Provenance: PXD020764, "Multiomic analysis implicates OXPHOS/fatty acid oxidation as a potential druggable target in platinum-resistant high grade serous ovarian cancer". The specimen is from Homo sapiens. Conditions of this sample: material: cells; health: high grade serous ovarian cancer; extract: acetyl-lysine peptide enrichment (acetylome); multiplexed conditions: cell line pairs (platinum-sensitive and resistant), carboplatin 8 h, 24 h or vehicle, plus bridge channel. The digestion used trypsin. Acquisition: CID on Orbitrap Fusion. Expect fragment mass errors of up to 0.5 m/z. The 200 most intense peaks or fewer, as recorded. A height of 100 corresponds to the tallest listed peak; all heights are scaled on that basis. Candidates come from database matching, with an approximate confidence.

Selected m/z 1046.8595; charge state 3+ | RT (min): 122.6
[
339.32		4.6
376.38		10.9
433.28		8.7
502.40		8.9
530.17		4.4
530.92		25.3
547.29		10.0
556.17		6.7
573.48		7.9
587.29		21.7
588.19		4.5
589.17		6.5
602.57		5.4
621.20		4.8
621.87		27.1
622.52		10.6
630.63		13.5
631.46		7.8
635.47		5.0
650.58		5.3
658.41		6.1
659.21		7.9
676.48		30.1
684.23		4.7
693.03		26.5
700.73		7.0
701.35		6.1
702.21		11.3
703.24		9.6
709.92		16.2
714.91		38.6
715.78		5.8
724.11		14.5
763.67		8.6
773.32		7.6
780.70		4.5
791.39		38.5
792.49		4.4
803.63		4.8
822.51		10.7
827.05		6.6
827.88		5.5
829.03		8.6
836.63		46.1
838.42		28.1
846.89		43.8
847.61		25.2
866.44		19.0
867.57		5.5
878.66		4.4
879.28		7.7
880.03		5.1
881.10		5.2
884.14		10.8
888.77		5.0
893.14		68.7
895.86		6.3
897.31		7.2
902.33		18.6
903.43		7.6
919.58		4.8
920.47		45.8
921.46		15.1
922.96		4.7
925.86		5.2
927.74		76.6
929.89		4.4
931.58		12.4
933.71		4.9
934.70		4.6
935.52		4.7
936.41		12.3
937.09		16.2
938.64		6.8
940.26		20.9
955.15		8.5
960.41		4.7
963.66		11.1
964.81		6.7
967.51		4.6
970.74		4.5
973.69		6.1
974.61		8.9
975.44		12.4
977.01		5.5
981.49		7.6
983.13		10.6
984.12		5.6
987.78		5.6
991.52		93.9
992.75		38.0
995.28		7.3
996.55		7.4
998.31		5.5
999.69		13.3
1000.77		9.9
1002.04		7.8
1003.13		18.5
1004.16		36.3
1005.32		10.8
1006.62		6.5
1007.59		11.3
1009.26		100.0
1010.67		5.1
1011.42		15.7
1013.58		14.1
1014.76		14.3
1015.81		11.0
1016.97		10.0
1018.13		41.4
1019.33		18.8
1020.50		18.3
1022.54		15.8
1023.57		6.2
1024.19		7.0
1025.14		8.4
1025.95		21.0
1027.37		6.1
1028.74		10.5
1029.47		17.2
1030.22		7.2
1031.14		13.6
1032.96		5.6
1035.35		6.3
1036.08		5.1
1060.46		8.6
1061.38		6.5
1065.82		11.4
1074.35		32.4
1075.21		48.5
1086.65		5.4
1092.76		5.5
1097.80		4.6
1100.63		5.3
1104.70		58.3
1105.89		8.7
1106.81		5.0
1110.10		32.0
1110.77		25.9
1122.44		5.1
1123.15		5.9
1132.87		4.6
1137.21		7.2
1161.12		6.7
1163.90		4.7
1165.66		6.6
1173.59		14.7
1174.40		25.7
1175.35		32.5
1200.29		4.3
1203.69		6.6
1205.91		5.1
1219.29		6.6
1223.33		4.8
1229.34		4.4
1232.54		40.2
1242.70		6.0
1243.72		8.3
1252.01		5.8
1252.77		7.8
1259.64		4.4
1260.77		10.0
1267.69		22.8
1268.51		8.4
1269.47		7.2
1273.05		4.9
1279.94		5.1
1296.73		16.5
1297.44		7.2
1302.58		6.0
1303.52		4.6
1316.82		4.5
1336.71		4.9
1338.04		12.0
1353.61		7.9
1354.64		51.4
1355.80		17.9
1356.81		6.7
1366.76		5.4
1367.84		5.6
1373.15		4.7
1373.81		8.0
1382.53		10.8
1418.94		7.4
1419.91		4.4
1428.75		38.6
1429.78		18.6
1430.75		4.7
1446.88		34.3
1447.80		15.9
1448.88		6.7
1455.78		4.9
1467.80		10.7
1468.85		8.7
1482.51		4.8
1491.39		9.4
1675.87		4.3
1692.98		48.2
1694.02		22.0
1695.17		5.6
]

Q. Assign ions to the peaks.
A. 1009.26 = b14-H2O++, 991.52 = y7, 927.74 = b13-H2O++, 893.14 = b12++, 1104.70 = y8, 1354.64 = y10, 1692.98 = y13, 836.63 = b11++, 920.47 = y6, 846.89 = y13++, 1018.13 = b14++, 1232.54 = b18++, 1428.75 = b9-H2O, 791.39 = y5, 1446.88 = b9, 1074.35 = b15++, 1110.10 = b16++, 676.48 = y4, 530.92 = b6++, 1267.69 = y9, 1694.02 = y13 M+1, 587.29 = b7++, 940.26 = y14++, 866.44 = b4, 1429.78 = b9-H2O M+1, 1355.80 = y10 M+1, 1296.73 = b19++, 1447.80 = b9 M+1, 921.46 = y6 M+1, 1173.59 = b7, 724.11 = b9++, 936.41 = b13++, 1065.82 = b15-H2O++, 376.38 = y1, 884.14 = b12-H2O++, 1382.53 = b21++, 1467.80 = y11, 547.29 = y3, 1260.77 = b8, 974.61 = y7-NH3 or y15-H2O++, 502.40 = b5++, 1105.89 = y8 M+1, 433.28 = y2, 1468.85 = y11 M+1, 1060.46 = b6, 1268.51 = y9 M+1, 1061.38 = b6 M+1, 867.57 = b4 M+1, 792.49 = y5 M+1

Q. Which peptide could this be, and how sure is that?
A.
- [TMT6plex]-YYFYHGLSWPQLSYIAEDENGK[TMT6plex], almost certain, 99%